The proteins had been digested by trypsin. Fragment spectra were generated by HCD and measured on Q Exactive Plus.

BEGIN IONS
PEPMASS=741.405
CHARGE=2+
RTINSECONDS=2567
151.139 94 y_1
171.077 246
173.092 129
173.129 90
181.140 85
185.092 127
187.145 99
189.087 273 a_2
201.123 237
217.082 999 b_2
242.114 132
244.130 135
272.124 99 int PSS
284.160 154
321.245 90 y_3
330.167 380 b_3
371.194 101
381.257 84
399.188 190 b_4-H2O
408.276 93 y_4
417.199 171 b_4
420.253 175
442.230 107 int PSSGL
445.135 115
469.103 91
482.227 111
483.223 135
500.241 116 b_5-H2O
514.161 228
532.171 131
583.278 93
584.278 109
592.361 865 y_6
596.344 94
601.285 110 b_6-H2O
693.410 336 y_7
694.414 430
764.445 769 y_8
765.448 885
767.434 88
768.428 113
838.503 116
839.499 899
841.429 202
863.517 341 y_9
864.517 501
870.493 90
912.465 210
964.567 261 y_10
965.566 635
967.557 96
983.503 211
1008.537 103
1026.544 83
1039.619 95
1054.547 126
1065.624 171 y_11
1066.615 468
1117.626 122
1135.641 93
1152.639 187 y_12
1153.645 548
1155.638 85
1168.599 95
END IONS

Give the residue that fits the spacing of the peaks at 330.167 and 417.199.
Gap of 87.032 observed, consistent with residue mass 87.032 for serine (S).

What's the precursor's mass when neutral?
1480.795 Da, the result of (m/z minus 1.00728) times 2.

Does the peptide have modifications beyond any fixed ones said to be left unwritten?
Yes, a SILAC label on K15.

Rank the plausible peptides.
TDLSTTVATPSSGLK[+4.0251]
Confidence in the match: 0.99

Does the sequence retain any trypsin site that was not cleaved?
Zero missed sites.

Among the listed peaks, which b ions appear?
b2, b3 and b4.

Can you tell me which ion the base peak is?
At m/z 217.082 the ion is b_2, which denotes the first 2 residues (TD), charge 1+.